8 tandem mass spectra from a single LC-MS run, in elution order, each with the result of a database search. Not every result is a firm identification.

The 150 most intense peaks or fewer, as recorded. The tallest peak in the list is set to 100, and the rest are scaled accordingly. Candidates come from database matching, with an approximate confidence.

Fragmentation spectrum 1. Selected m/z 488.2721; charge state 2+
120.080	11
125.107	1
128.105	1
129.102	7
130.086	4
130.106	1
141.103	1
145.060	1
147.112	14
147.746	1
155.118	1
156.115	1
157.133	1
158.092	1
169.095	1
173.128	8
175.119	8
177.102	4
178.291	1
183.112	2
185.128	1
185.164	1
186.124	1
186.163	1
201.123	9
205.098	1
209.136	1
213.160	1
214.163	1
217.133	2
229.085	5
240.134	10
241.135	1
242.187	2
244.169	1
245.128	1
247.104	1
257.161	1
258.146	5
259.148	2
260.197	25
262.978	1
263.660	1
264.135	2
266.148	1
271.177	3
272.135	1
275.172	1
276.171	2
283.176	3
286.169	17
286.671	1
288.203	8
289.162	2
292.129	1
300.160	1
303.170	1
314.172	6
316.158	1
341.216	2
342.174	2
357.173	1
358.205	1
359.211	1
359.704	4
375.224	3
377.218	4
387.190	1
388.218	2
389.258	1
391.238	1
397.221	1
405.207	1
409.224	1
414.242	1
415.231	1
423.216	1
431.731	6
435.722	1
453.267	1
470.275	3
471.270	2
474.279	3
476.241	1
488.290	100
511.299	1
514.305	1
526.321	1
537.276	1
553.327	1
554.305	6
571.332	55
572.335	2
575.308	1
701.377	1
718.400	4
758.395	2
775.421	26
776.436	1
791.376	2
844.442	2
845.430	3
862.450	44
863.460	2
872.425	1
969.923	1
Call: ISGFPK(cam)NR
Confidence: strong
Could also be: none close
Share of listed intensity explained: 52% | Bonds covered: 7 of 7
Matched peaks: immonium F (120.080), internal SG (145.060), y1-17 (158.092), a2 (173.128), y1 (175.119), internal GF-28 (177.102), b2-18 (183.112), b2 (201.123), internal GF (205.098), internal FP-28 (217.133), b3-18 (240.134), b3-18 13C (241.135), internal FP (245.128), b3 (258.146), b3 13C (259.148), y2-17 (272.135), internal PK(cam) (283.176), y4^2 (286.169), y4^2 13C (286.671), y2 (289.162), internal SGF (292.129), y5^2 (359.704), y6^2 (388.218), internal PK(cam)N (397.221), y7-17^2 (423.216), y7^2 (431.731), y3 (474.279), y4-17 (554.305), y4 (571.332), y4 13C (572.335), y5-17 (701.377), y5 (718.400), y6-17 (758.395), y6 (775.421), y7-18 (844.442), y7-17 (845.430), y7 (862.450), y7 13C (863.460)

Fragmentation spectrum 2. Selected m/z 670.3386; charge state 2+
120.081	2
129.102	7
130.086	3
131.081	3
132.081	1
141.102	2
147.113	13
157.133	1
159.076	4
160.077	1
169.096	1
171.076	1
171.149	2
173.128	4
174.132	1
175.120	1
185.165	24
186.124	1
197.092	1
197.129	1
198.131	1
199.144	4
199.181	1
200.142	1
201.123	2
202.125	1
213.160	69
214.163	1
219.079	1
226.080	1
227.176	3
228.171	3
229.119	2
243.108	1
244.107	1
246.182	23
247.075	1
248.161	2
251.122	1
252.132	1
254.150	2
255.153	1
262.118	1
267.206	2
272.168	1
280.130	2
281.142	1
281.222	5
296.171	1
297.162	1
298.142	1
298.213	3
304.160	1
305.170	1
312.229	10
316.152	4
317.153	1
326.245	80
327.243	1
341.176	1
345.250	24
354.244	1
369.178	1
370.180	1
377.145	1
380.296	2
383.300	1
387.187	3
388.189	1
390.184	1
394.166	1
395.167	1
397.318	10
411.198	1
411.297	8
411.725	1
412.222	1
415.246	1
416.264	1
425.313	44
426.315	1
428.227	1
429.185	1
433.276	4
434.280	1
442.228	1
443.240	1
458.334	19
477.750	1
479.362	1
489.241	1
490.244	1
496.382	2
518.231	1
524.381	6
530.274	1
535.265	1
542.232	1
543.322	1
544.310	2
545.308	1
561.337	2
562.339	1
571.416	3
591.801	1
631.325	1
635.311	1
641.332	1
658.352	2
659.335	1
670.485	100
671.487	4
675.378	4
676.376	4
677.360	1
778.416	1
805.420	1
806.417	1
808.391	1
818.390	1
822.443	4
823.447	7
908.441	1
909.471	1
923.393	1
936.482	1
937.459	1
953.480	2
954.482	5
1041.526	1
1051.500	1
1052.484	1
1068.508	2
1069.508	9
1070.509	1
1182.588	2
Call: ASLDMFNQK(cam)TK
Confidence: weak
Could also be: none close
Matched peaks: immonium F (120.081), y1-18 (129.102), y1-17 (130.086), a2 (131.081), y1 (147.113), b2 (159.076), y2 (248.161), b3-18 (254.150), b3-18 13C (255.153), b4-18 (369.178), b4 (387.187), b4 13C (388.189), y6^2 (411.725), y3 (433.276), y3 13C (434.280), b5 (518.231), y4-18 (543.322), y4-17 (544.310), y4 (561.337), y4 13C (562.339), y5-17 (658.352), y5 (675.378), y5 13C (676.376), y6-17 (805.420), y6-17 13C (806.417), y6 (822.443), y7 (953.480), y8-17 (1051.500), y8 (1068.508)

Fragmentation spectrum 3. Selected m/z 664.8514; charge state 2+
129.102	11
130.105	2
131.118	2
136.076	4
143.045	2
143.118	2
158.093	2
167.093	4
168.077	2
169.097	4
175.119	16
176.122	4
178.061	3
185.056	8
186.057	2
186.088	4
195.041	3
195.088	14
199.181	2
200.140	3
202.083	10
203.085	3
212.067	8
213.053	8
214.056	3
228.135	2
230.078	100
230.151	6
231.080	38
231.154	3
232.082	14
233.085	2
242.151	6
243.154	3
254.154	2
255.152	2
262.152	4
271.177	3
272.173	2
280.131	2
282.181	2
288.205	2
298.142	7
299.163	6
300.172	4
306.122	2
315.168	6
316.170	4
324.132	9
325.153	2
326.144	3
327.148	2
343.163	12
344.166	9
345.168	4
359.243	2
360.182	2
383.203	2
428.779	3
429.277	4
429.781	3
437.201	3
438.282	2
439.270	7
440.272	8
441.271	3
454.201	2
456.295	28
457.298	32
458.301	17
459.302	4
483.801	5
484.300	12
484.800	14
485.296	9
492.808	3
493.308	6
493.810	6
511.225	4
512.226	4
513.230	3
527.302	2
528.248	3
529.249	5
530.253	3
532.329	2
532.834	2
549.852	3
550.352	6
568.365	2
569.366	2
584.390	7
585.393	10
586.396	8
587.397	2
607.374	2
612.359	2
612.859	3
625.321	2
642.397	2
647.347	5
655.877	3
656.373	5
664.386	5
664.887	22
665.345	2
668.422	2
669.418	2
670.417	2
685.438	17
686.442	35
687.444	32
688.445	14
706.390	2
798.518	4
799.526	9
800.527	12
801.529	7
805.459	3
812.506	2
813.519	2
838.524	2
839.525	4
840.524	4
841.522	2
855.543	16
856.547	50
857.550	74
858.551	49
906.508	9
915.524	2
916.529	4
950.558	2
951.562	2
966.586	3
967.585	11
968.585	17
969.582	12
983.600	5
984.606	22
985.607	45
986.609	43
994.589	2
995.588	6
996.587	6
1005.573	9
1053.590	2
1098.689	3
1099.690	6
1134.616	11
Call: GHEVTVLRPSAY
Confidence: moderate
Could also be: none close
Matched peaks: immonium Y (136.076), a2 (167.093), b2 (195.088), b3-18 (306.122), b3 (324.132), y4 (437.201), y6 (706.390), y7 (805.459), y8 (906.508), y9 (1005.573), y10 (1134.616)

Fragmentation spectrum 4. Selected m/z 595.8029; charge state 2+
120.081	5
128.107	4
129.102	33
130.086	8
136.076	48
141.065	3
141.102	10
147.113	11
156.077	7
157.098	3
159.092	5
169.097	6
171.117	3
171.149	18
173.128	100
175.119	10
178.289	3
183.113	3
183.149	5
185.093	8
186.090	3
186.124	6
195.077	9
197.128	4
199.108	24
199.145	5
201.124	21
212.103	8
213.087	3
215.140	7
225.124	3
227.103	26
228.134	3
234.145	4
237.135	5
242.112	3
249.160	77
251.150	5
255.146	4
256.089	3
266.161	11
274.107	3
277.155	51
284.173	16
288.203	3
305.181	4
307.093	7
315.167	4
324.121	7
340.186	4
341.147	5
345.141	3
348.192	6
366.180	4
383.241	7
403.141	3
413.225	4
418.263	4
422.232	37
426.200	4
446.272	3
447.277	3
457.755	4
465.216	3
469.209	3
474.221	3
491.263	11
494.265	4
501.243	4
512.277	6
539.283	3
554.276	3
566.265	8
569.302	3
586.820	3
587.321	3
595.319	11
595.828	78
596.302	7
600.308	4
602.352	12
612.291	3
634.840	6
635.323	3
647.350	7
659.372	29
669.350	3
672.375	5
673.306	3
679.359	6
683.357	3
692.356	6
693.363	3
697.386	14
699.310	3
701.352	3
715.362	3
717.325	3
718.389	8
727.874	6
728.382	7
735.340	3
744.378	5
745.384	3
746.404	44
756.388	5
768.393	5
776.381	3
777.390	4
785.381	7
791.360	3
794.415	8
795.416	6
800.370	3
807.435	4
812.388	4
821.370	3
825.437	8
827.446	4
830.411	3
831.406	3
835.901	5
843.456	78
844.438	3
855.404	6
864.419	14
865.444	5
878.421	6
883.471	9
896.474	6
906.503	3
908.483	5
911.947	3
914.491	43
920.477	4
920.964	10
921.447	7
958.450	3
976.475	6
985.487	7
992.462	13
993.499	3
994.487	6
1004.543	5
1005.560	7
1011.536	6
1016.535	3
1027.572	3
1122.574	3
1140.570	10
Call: VVNC(cam)AGVWASK
Confidence: strong
Could also be: none close
Share of listed intensity explained: 9% | Bonds covered: 8 of 10 | Peptide ends: one end was not made by the enzyme
Matched peaks: y1-18 (129.102), y1-17 (130.086), y1 (147.113), immonium W (159.092), a2 (171.149), b2 (199.145), y2 (234.145), y3 (305.181), y4 (491.263), y6 (647.350), y7 (718.389), y8 (878.421), y9 (992.462)

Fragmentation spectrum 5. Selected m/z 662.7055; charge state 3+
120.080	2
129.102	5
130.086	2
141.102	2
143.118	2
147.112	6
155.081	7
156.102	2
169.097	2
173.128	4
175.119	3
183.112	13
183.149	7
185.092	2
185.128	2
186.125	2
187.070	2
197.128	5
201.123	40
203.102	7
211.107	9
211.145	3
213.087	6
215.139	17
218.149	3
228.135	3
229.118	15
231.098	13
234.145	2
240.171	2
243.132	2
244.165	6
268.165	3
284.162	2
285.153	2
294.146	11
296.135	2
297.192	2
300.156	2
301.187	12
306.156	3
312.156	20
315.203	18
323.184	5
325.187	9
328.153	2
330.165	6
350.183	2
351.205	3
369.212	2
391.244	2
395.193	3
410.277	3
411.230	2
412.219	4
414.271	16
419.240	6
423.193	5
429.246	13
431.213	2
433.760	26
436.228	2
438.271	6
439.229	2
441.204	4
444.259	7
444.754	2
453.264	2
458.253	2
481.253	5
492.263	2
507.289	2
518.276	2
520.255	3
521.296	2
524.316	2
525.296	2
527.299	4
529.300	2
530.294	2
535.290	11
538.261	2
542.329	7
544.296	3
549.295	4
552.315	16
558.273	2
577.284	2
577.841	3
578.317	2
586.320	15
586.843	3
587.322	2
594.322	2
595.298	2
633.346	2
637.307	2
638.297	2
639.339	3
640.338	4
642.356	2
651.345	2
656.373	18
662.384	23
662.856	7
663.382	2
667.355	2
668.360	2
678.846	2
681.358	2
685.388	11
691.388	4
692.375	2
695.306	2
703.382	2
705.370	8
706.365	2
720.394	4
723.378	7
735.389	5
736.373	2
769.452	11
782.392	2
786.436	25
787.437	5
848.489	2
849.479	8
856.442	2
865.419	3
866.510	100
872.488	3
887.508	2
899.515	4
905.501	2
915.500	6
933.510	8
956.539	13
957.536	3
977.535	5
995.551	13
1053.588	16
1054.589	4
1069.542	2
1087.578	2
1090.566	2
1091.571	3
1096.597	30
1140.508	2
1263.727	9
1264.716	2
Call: EIGTHK(cam)PLPGITVGDIGPK
Confidence: moderate
Could also be: none close
Matched peaks: y1-18 (129.102), y1-17 (130.086), y1 (147.112), a2 (215.139), b2 (243.132), y2 (244.165), internal LPG (268.165), y3-17 (284.162), y6-17^2 (285.153), internal GTH (296.135), b3 (300.156), y3 (301.187), internal PGIT (369.212), y4 (414.271), b8-18^2 (458.253), internal GTHK(cam) (481.253), b5-18 (520.255), y11^2 (527.299), y5 (529.300), b10-18^2 (535.290), b5 (538.261), b10^2 (544.296), y6 (586.320), y6 13C (587.322), b12-18^2 (642.356), y7-17 (668.360), y7 (685.388), b13-17^2 (692.375), b6-18 (705.370), b14-18^2 (720.394), b6 (723.378), y8 (786.436), y8 13C (787.437), y17^2 (872.488), y9 (899.515), b8-18 (915.500), b8 (933.510), y10 (956.539), y10 13C (957.536), y11 (1053.588), y11 13C (1054.589), b10 (1087.578), y13 (1263.727)

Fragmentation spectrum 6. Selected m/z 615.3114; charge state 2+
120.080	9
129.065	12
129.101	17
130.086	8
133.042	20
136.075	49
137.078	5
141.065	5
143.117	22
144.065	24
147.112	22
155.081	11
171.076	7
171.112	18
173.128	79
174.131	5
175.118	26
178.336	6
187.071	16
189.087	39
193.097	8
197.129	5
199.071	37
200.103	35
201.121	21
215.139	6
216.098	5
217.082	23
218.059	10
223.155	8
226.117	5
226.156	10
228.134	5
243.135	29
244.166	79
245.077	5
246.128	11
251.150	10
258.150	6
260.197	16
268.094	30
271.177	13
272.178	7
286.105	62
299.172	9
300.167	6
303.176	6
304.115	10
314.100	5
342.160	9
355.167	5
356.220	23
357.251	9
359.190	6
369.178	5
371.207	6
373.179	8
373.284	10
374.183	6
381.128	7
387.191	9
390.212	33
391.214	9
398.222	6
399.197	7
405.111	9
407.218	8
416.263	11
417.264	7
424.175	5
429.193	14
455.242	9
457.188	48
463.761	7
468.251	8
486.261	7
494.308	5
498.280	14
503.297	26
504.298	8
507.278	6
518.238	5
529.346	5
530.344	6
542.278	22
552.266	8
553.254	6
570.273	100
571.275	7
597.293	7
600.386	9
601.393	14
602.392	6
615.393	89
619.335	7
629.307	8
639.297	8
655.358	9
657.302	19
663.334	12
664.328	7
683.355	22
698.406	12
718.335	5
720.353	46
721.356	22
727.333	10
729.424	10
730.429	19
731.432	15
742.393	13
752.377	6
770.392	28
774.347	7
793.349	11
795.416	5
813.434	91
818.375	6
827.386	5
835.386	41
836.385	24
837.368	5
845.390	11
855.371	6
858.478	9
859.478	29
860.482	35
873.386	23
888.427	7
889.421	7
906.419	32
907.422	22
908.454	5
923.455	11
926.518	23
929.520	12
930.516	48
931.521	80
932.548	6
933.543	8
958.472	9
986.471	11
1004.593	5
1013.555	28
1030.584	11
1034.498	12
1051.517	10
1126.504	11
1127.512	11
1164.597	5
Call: DTSLN(deam)GFHIPK
Confidence: very strong
Could also be: none close
Share of listed intensity explained: 26% | Bonds covered: 8 of 10
Matched peaks: immonium F (120.080), y1-18 (129.101), y1-17 (130.086), y1 (147.112), a2 (189.087), b2-18 (199.071), b2 (217.082), y2-18 (226.156), y2 (244.166), b3-18 (286.105), b3 (304.115), internal GFH (342.160), y3 (357.251), internal FHI (398.222), b4-18 (399.197), y7^2 (407.218), y8-17^2 (455.242), internal N(deam)GFH (457.188), y8^2 (463.761), y4 (494.308), y9-18^2 (498.280), y9^2 (507.278), y6 (698.406), y7 (813.434), b8-18 (855.371), b8 (873.386), y8 (926.518), a9 (958.472), b9 (986.471), y9 (1013.555)

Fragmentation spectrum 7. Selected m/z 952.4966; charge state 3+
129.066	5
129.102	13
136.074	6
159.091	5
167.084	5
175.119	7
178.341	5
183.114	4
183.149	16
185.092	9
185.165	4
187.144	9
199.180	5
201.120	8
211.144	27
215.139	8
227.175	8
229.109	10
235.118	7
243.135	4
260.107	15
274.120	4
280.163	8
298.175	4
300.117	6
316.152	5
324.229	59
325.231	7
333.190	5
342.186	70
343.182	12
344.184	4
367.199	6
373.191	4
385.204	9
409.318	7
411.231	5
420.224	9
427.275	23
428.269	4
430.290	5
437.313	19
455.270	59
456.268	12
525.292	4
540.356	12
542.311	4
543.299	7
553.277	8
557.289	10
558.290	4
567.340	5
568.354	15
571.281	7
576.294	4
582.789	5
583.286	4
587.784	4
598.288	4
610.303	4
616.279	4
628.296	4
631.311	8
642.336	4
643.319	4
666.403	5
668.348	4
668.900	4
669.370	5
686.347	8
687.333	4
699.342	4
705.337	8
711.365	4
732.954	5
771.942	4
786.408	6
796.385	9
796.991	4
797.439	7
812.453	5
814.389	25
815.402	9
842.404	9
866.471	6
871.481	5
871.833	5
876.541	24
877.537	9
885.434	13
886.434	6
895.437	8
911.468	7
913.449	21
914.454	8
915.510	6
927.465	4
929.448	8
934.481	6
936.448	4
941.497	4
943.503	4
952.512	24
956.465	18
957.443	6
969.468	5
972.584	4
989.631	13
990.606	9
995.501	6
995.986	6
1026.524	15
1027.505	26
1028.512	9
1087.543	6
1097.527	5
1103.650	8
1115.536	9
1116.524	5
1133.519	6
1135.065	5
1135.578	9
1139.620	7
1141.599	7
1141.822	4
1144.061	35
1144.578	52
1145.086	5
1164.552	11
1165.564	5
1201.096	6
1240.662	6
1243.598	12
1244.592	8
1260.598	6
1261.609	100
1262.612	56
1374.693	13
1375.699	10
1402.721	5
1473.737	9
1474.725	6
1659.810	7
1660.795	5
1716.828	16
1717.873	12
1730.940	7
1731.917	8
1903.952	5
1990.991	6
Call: MPILIPSLSWGGEVIPHAAAQEHSWK at M+1
Confidence: very strong
Could also be: none close
Share of listed intensity explained: 48% | Bonds covered: 17 of 25
Matched peaks: y1-18 (129.102), immonium W (159.091), internal IPS (298.175), internal PIL (324.229), internal PIL 13C (325.231), y2 (333.190), b3 (342.186), y3 (420.224), a4 (427.275), internal PILI (437.313), b4 (455.270), a5 (540.356), y4 (557.289), y4 13C (558.290), b5 (568.354), internal PHAAAQ (576.294), y10^2 (582.789), y10^2 13C (583.286), y11^2 (631.311), y6-18 (796.385), y6 (814.389), y7 (885.434), y7 13C (886.434), y8 (956.465), y18^2 (995.501), y9 (1027.505), y9 13C (1028.512), y21-18^2 (1135.065), y21-17^2 (1135.578), y21^2 (1144.061), y10 (1164.552), y10 13C (1165.564), y11-18 (1243.598), y11-18 13C (1244.592), y11 (1261.609), y11 13C (1262.612), y12 (1374.693), y12 13C (1375.699), y13 (1473.737), y15 (1659.810), y16 (1716.828)

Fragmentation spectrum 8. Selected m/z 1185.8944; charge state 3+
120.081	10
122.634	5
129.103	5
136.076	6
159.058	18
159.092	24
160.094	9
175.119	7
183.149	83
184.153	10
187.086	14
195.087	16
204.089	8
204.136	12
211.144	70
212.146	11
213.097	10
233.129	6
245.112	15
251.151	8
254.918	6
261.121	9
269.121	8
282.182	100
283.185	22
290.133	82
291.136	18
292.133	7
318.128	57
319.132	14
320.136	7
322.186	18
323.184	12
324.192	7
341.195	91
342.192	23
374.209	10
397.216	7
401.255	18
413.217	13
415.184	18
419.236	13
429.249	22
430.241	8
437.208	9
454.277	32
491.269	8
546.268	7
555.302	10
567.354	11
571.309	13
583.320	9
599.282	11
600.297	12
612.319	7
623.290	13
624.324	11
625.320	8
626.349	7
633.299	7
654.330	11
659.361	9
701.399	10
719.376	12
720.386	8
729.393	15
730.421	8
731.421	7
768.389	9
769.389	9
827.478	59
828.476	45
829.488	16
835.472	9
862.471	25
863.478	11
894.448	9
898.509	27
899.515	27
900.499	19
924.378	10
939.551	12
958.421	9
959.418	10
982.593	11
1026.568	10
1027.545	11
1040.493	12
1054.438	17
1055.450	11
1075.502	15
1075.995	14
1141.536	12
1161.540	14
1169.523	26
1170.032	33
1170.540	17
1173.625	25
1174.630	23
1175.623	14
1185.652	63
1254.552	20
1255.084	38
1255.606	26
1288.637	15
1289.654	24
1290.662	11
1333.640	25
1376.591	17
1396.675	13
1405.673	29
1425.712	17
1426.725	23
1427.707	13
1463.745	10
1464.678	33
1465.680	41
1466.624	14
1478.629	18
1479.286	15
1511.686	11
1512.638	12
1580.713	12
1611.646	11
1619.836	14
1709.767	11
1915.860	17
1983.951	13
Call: MWPLAFGSGVGLGMAYSN(deam)C(cam)QHDFQAPYLLHGK at M+2
Confidence: weak
Could also be: MWPLAFGSGVGLGMAYSNC(cam)Q(deam)HDFQAPYLLHGK at M+2 (very weak); MWPLAFGSGVGLGMAYSNC(cam)QHDFQ(deam)APYLLHGK at M+2 (very weak)
Matched peaks (first sequence): immonium F (120.081), y1-18 (129.103), immonium Y (136.076), immonium W (159.092), y2 (204.136), internal PLA (282.182), internal PLA 13C (283.185), a2 (290.133), a2 13C (291.136), b2 (318.128), b2 13C (319.132), b2 13C2 (320.136), y3-18 (323.184), y3 (341.195), internal PYL (374.209), b3 (415.184), internal PLAF (429.249), y4 (454.277), y5 (567.354), y6 (730.421), y6 13C (731.421), y13-18^2 (768.389), y7 (827.478), y7 13C (828.476), y8 (898.509), y8 13C (899.515), y16^2 (958.421), y9 (1026.568), y18^2 (1075.502), y18^2 13C (1075.995), y31^3 (1141.536), y20^2 (1169.523), y20^2 13C (1170.032), y20^2 13C2 (1170.540), y10 (1173.625), y10 13C (1174.630), y10 13C2 (1175.623), y22^2 (1254.552), b13-18 (1255.606), y12 (1425.712), y12 13C (1426.725), y16 (1915.860)

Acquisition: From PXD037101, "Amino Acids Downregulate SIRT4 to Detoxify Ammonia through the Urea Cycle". Organism(s): Mus musculus. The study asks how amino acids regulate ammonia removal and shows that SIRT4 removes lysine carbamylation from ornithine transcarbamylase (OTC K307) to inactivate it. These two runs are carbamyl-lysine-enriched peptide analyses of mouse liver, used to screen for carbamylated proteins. Recorded for this sample: material: liver; extract: carbamyl-lysine peptide immunoenrichment. Proteins were subjected to digestion with trypsin. The instrument in this experiment was Orbitrap Fusion Lumos; ions were fragmented by HCD.